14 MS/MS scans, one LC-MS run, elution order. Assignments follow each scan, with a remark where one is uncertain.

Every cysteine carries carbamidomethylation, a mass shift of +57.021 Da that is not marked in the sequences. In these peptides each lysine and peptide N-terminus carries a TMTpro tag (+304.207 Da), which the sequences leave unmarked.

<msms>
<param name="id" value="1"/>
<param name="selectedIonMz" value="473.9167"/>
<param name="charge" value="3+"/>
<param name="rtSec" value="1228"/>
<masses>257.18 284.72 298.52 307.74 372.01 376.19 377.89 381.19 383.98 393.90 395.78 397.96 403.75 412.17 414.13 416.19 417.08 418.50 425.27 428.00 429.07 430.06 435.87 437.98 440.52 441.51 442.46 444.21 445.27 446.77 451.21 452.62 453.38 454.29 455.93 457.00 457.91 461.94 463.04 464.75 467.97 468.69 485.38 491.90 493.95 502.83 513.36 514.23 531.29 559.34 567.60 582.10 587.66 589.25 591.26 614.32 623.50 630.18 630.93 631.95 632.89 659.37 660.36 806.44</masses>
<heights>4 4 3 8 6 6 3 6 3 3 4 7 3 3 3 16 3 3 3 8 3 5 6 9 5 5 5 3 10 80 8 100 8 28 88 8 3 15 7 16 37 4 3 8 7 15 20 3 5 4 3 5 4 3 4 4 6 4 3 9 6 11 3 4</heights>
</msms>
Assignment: AHTM[Oxidation]QDLQR
Est. probability: 0.99
Peaks accounted for: b3++ 307.74; b1 376.19; y3 416.19; y3 isotope 417.08; b5++ or y7-H2O++ 445.27; y7++ 454.29; precursor-H2O+++ 467.97; b6++ 502.83; b2 513.36; b2 isotope 514.23; y4 531.29; y5 659.37; y5 isotope 660.36; y6 806.44

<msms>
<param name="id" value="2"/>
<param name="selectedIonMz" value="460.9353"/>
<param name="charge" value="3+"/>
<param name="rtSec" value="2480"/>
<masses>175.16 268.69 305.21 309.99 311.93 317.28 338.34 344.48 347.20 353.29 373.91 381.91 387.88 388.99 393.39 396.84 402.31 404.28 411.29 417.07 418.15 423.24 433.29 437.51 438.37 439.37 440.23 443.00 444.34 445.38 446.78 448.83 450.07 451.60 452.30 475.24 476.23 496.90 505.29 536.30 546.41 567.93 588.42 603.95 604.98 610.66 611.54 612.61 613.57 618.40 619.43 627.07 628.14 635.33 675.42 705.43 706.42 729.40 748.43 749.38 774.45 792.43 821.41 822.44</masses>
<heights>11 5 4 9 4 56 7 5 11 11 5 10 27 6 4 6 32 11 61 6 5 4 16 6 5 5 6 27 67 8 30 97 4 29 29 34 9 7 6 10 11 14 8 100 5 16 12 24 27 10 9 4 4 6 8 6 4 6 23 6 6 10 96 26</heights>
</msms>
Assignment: AELSSLQTAR isolated at M+1
Est. probability: 0.75
Other candidates: anything else - 0.25
Peaks accounted for: y1 175.16; y6++ 338.34; y3 347.20; y7++ 381.91; b5-H2O++ 387.88; b5++ 396.84; b6-H2O++ 444.34; y4 475.24; y4 isotope 476.23; b2 505.29; b8++ 567.93; y5 588.42; b3 618.40; y6 675.42; b4 705.43; b5-H2O 774.45; b5 792.43

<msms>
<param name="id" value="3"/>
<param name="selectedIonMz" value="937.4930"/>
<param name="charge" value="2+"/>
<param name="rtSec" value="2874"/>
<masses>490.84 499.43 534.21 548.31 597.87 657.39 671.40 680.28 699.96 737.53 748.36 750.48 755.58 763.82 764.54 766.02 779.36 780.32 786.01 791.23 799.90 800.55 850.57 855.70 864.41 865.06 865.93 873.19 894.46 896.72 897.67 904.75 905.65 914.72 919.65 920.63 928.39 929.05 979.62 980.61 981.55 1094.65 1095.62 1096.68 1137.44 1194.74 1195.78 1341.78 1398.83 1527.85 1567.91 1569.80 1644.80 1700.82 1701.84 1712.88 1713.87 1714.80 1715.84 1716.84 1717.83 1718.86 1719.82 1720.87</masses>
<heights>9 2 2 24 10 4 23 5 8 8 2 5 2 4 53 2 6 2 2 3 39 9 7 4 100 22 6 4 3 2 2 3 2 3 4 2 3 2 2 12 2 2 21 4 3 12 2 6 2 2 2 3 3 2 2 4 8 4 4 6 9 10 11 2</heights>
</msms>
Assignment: KQN[Deamidated]DVFGEAEQ
Est. probability: 0.95
Peaks accounted for: b5++ 597.87; b6++ 671.40; y6 680.28; b7++ 699.96; b1 737.53; b8++ 764.54; y7 779.36; y7 isotope 780.32; b9++ 799.90; b10++ 864.41; y8 894.46; b3 980.61; b3 isotope 981.55; b4 1095.62; b4 isotope 1096.68; y10 1137.44; b5 1194.74; b5 isotope 1195.78; b6 1341.78; b7 1398.83; b8 1527.85

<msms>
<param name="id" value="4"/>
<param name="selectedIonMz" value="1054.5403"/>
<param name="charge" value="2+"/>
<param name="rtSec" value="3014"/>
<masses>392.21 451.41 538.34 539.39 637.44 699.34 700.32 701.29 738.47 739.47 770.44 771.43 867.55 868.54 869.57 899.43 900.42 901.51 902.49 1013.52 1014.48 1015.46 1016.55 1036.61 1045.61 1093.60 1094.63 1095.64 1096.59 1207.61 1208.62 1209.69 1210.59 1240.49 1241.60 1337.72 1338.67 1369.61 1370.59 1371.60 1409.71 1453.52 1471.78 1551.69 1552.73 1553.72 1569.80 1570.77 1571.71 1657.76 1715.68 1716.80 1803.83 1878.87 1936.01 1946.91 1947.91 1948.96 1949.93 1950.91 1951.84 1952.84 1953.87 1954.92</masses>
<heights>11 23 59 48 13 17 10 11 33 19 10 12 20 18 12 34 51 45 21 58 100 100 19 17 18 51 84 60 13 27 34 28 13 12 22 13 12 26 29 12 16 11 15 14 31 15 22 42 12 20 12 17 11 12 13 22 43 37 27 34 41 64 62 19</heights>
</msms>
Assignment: SFCAEN[Deamidated]PEETVSK isolated at M+1
Est. probability: 0.90
Peaks accounted for: b1 392.21; y1 451.41; y2 538.34; y3 637.44; b3 699.34; y4 738.47; y4 isotope 739.47; b4 770.44; y5 867.55; b5 899.43; b6 1014.48; y7 1093.60; y8 1208.62; y8 isotope 1209.69; b8 1240.49; y9 1337.72; y9 isotope 1338.67; b9 1369.61; b10-NH3 1453.52; b11-H2O or y11-NH3 1551.69; b11-NH3 1552.73; b11-NH3 isotope 1553.72; b11 1569.80; y12 1715.68

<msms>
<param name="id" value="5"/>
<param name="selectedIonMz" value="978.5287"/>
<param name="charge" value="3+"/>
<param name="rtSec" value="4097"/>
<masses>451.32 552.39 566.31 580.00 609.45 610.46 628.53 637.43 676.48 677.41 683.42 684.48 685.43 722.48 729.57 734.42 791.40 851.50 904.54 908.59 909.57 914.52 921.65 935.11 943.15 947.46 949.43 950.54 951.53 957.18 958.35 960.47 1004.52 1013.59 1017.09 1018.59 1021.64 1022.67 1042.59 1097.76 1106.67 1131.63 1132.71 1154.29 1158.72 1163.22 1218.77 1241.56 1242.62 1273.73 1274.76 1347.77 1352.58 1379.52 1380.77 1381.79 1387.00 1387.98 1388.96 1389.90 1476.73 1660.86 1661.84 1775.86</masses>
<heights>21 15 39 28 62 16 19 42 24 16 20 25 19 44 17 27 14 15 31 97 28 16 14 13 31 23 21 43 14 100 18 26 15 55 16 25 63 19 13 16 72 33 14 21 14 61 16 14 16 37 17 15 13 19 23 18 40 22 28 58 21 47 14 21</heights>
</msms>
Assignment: AQTEGINISEEALN[Deamidated]HLGEIGTK
Est. probability: 0.99
Peaks accounted for: y1 451.32; y2 552.39; b8++ 566.31; y8++ 580.00; y3 609.45; y3 isotope 610.46; y9++ 637.43; y4 722.48; y11++ 729.57; b4 734.42; b5 791.40; y5 851.50; b6 904.54; y6 908.59; y6 isotope 909.57; b15++ 957.18; b16-H2O++ or y7-NH3 1004.52; b16++ 1013.59; b7 1018.59; y7 1021.64; y7 isotope 1022.67; b18-H2O++ 1097.76; b18++ 1106.67; b8 1131.63; b8 isotope 1132.71; b19-H2O++ 1154.29; y8 1158.72; b19++ 1163.22; b9 1218.77; b21++ 1242.62; y9 1273.73; y9 isotope 1274.76; b10 1347.77; y10 1387.00; y10 isotope 1387.98; b11 1476.73; b13 1660.86; b13 isotope 1661.84; b14 1775.86

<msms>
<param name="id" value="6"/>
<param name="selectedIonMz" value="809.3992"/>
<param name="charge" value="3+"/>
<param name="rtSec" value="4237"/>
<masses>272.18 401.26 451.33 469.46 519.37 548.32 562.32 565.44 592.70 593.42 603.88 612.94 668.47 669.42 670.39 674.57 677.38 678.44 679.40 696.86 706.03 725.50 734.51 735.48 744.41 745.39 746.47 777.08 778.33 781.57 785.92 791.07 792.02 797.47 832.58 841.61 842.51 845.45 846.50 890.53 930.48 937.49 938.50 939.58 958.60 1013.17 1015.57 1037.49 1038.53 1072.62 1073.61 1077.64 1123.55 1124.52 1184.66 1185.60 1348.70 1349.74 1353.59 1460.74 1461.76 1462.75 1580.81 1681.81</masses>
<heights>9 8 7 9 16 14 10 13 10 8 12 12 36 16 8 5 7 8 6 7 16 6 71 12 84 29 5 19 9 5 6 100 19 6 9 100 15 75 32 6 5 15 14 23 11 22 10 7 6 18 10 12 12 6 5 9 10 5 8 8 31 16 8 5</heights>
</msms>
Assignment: TGQGCEWTEGGITPVFEPR isolated at M+1
Est. probability: 0.99
Peaks accounted for: y2 272.18; y3 401.26; b6++ 469.46; y4 548.32; b7++ 562.32; b8++ 612.94; b9-H2O++ 668.47; b9++ 677.38; b10-H2O++ 696.86; b10++ 706.03; b11-H2O++ 725.50; b11++ 734.51; y6 744.41; y6 isotope 745.39; b12++ 791.07; b13-H2O++ 832.58; b13++ 841.61; y7 845.45; y7 isotope 846.50; b15-H2O++ 930.48; b6 937.49; b15++ 939.58; y8 958.60; b16++ 1013.17; y9 1015.57; y10 1072.62; y10 isotope 1073.61; b17++ 1077.64; b7 1123.55; b7 isotope 1124.52; y11-NH3 1184.66; b9 1353.59; b12 1580.81; b13 1681.81

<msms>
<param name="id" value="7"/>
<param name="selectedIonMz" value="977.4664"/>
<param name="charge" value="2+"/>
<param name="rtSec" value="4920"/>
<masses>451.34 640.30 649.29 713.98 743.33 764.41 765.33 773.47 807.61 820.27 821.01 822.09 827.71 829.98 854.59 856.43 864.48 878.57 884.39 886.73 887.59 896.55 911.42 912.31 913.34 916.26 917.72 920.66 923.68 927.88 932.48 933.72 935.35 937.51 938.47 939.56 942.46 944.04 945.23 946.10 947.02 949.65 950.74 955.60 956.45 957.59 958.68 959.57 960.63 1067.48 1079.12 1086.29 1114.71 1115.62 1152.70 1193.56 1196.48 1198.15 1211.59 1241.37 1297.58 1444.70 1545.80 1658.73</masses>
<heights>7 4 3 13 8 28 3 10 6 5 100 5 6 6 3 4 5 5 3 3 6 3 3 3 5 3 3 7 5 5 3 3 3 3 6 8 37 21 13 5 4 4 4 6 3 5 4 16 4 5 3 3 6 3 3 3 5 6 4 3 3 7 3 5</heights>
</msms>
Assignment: DCYPVQETFTINY
Est. probability: 0.90
Peaks accounted for: y5-NH3 640.30; b3 743.33; y7 887.59; a5 911.42; b5 939.56; b6 1067.48; y9 1114.71; y9 isotope 1115.62; y10-H2O 1193.56; b7 1196.48; y10 1211.59; b8 1297.58; b9 1444.70; b10 1545.80; b11 1658.73

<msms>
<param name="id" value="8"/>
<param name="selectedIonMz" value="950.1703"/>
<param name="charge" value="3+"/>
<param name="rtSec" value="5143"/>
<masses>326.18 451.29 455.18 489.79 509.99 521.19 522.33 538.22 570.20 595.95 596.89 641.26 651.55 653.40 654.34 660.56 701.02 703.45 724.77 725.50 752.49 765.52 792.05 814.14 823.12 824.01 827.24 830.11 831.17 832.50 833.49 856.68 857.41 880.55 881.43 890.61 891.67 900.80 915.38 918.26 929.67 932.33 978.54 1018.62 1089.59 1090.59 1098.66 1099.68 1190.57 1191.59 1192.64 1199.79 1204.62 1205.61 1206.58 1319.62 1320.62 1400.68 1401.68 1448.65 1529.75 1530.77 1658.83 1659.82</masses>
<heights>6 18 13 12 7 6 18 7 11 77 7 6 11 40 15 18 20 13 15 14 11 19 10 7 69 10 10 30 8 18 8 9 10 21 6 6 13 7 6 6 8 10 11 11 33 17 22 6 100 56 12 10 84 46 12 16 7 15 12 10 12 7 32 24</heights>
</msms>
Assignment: VVTVEWADPVEEPDPEVMAK
Est. probability: 0.99
Peaks accounted for: y1 451.29; y6++ 489.79; b6++ 509.99; y2 522.33; y8++ 595.95; b9++ or y9-H2O++ 651.55; y3 653.40; y3 isotope 654.34; y9++ 660.56; b10++ 701.02; b4 703.45; y10++ 724.77; y4 752.49; b11++ or y11-H2O++ 765.52; y12-H2O++ 814.14; y12++ 823.12; b12++ 830.11; b5 832.50; b5 isotope 833.49; y13++ 880.55; y6 978.54; b6 1018.62; b7 1089.59; b7 isotope 1090.59; b17++ 1098.66; y8 1190.57; y8 isotope 1191.59; b19++ 1199.79; b8 1204.62; b8 isotope 1205.61; y9 1319.62; y9 isotope 1320.62; b10 1400.68; b10 isotope 1401.68; y10 1448.65; b11 1529.75; b12 1658.83; b12 isotope 1659.82

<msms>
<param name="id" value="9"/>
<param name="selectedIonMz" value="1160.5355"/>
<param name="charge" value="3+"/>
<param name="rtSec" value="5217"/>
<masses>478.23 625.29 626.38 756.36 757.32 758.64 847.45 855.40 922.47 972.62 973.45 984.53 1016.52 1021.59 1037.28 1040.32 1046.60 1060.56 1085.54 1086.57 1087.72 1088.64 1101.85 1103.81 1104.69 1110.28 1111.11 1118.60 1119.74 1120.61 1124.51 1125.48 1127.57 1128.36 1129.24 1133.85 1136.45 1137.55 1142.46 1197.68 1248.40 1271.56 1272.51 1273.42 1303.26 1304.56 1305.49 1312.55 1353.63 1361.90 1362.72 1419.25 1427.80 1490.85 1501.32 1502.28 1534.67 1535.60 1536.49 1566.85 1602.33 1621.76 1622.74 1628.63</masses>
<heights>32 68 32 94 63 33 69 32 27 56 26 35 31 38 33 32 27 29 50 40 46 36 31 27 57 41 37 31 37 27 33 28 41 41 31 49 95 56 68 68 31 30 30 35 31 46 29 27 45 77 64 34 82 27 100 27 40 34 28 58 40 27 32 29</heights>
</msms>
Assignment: GEDLQSSDPATESTQN[Deamidated]NQWTEVMFMATR isolated at M+1
Est. probability: 0.45
Other candidates: GEDLQSSDPATESTQNN[Deamidated]QWTEVMFMATR isolated at M+1 - 0.35; GEDLQSSDPATESTQNNQ[Deamidated]WTEVMFMATR isolated at M+1 - 0.05; anything else - 0.15
Peaks accounted for for the leading candidate: y4 478.23; y5 625.29; y5 isotope 626.38; y6 756.36; b5 847.45; y7 855.40; y8 984.53; b7 1021.59; y17++ 1037.28; b17++ 1040.32; y9 1085.54; y9 isotope 1086.57; b18++ 1104.69; b8 1136.45; b8 isotope 1137.55; b19++ 1197.68; b20++ 1248.40; y10 1271.56; y22++ 1273.42; b10 1304.56; b10 isotope 1305.49; b21++ 1312.55; b23++ 1427.80; b24++ 1501.32; b12 1534.67; b12 isotope 1535.60; b25++ 1566.85; b26++ 1602.33; b13 1621.76; b13 isotope 1622.74; y13 1628.63

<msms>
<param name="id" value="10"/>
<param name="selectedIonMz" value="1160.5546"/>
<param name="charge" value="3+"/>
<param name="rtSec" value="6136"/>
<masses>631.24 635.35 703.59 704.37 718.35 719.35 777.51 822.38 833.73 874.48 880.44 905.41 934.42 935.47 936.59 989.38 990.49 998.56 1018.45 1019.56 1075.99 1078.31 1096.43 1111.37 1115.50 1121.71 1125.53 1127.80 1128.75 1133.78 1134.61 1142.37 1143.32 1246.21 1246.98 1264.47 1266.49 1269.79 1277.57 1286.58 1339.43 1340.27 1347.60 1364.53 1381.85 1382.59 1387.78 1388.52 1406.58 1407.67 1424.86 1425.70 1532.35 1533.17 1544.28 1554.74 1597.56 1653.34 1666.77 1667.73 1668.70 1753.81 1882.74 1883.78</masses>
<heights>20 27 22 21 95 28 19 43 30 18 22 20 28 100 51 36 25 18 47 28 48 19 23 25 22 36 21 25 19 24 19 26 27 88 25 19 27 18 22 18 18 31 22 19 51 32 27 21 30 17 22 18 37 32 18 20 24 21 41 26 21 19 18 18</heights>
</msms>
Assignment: VIGESDIMQEFLSESDENYN[Deamidated]GVSDVELR
Est. probability: 0.90
Peaks accounted for: y5 631.24; y6 718.35; y6 isotope 719.35; y8 874.48; b6 905.41; y9 989.38; b7 1018.45; b7 isotope 1019.56; b19++ 1246.21; y11 1266.49; b9 1277.57; b22++ 1381.85; b10 1406.58; b10 isotope 1407.67; b25++ 1532.35; y14 1597.56; b27++ 1653.34; b12 1666.77; b12 isotope 1667.73; b13 1753.81; b14 1882.74; b14 isotope 1883.78

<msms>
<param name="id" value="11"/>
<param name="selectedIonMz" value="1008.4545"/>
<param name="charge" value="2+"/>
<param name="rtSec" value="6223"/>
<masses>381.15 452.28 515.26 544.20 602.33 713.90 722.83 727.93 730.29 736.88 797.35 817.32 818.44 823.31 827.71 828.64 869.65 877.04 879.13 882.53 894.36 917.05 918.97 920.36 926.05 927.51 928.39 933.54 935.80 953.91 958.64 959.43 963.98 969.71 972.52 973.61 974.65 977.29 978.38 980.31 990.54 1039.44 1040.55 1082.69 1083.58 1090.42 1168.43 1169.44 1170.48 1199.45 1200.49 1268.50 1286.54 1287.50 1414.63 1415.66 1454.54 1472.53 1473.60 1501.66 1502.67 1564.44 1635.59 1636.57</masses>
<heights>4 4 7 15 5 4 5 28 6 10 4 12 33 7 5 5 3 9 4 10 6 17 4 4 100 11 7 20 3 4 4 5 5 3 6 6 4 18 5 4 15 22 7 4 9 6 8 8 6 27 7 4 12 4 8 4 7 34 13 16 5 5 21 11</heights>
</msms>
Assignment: FSEEELCSWYQSF
Est. probability: 0.99
Peaks accounted for: y3 381.15; b1 452.28; y4 544.20; y5 730.29; b4 797.35; y6 817.32; y7-H2O 959.43; y7 977.29; y7 isotope 978.38; b6 1039.44; b6 isotope 1040.55; y8 1090.42; b7 1199.45; b7 isotope 1200.49; b8-H2O 1268.50; b8 1286.54; b8 isotope 1287.50; b9-H2O 1454.54; b9 1472.53; b9 isotope 1473.60; y12 1564.44; b10 1635.59; b10 isotope 1636.57

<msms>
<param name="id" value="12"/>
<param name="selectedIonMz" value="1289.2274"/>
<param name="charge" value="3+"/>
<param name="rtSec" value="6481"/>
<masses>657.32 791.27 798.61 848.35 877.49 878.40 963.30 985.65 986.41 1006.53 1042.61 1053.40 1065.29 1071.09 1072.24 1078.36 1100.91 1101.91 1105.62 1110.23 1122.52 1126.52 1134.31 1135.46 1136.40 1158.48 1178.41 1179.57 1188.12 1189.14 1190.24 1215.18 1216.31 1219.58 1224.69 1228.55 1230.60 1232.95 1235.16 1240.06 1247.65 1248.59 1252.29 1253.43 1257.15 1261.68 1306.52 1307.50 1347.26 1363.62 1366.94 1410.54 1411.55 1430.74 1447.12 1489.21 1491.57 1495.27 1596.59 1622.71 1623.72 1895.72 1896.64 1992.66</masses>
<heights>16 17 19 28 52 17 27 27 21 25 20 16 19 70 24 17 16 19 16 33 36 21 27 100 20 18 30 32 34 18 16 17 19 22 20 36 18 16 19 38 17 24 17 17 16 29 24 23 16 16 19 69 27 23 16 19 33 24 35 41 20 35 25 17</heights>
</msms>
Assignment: NVEMVEGDQGQMCINMEWGAFGDN[Deamidated]GCLDDIR
Est. probability: 0.98
Peaks accounted for: y6 791.27; y7 848.35; b5 877.49; b5 isotope 878.40; y8 963.30; b6 1006.53; y18++ 1042.61; b16++ 1071.09; y9 1078.36; y19++ 1122.52; b17-H2O++ 1126.52; y10 1135.46; y10 isotope 1136.40; b8 1178.41; y20++ 1188.12; b18-H2O++ 1219.58; b18++ 1228.55; y21++ 1252.29; b19++ 1257.15; b9 1306.52; b9 isotope 1307.50; b10 1363.62; y13 1410.54; y13 isotope 1411.55; y25++ 1430.74; b11 1491.57; y26++ 1495.27; y14 1596.59; b12 1622.71; b12 isotope 1623.72; b14 1895.72; b14 isotope 1896.64

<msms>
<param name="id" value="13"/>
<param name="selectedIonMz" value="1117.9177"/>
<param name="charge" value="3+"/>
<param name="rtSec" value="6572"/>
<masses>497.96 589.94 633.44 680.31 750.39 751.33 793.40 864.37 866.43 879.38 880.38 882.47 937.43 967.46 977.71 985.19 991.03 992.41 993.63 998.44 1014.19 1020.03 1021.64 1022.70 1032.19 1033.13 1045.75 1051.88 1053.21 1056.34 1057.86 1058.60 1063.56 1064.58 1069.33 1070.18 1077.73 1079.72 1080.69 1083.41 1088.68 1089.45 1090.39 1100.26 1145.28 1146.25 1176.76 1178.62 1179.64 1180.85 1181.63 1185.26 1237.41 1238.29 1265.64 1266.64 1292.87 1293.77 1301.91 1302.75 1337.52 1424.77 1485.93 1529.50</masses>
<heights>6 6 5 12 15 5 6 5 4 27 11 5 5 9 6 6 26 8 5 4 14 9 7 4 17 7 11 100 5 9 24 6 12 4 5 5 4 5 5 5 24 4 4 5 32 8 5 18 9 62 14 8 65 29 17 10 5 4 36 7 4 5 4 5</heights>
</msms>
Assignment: QAAYQAGLASPENSEQLIIALEPEAASIY
Est. probability: 0.90
Peaks accounted for: y7 750.39; y7 isotope 751.33; b5 866.43; y8 879.38; y8 isotope 880.38; b6 937.43; y9 992.41; b17++ 1032.19; y10 1063.56; y10 isotope 1064.58; b18++ 1088.68; b19++ 1145.28; b9 1178.62; b9 isotope 1179.64; b20++ 1180.85; b21++ 1237.41; b10 1265.64; b10 isotope 1266.64; b22++ 1301.91; b26++ 1485.93; b27++ 1529.50

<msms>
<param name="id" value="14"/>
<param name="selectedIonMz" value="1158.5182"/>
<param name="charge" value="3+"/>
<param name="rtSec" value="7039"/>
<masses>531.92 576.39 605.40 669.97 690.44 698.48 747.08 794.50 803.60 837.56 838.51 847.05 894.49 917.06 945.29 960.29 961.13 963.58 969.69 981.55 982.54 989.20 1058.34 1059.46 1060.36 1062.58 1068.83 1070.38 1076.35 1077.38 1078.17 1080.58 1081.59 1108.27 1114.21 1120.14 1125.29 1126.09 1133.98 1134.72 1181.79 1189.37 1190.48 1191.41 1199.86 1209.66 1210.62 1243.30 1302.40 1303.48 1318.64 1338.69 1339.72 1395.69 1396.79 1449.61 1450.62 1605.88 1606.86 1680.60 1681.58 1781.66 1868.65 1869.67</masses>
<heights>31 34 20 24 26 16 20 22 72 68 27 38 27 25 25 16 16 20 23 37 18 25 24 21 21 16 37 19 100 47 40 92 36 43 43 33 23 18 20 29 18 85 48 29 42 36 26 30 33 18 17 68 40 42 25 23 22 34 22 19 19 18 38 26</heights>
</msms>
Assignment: GTLGGFGSVEEGPLSTGSSFILSS[Phospho]DDDDDDI
Est. probability: 0.70
Other candidates: anything else - 0.30
Peaks accounted for: b3 576.39; a4 or b10++ 605.40; b11++ 669.97; b5 690.44; b12++ 698.48; b13++ 747.08; b6 837.56; b6 isotope 838.51; b15++ 847.05; b7 894.49; b17-H2O++ 917.06; b8-H2O 963.58; b18++ 969.69; b8 981.55; b8 isotope 982.54; y8 989.20; y9-H2O 1058.34; b9-H2O 1062.58; y9 1076.35; y9 isotope 1077.38; b9 1080.58; b9 isotope 1081.59; y10 1189.37; y10 isotope 1190.48; b22++ 1199.86; b10 1209.66; b10 isotope 1210.62; b23++ 1243.30; y11 1302.40; y11 isotope 1303.48; b11 1338.69; b11 isotope 1339.72; b12 1395.69; b12 isotope 1396.79; y12 1449.61; y12 isotope 1450.62; b14 1605.88; b14 isotope 1606.86; y15 1680.60; y15 isotope 1681.58; y16 1781.66; y17 1868.65; y17 isotope 1869.67

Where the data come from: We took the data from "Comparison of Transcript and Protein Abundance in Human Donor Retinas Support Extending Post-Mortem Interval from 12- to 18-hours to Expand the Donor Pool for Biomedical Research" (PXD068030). Source species: Homo sapiens. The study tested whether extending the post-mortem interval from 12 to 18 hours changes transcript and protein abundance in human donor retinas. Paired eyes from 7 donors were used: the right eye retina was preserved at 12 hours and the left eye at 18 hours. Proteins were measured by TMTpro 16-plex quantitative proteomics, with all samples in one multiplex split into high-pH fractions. The sample: material: retina (macular punch inferior to fovea); mixed in multiplex: post-mortem interval 12 h and 18 h, 7 donors; fraction: high pH fraction 21% acetonitrile. Digestion protease: trypsin. Peptides were fragmented with CID and the spectra were recorded on Orbitrap Eclipse. MS2 resolution: low (0.5 m/z tolerance).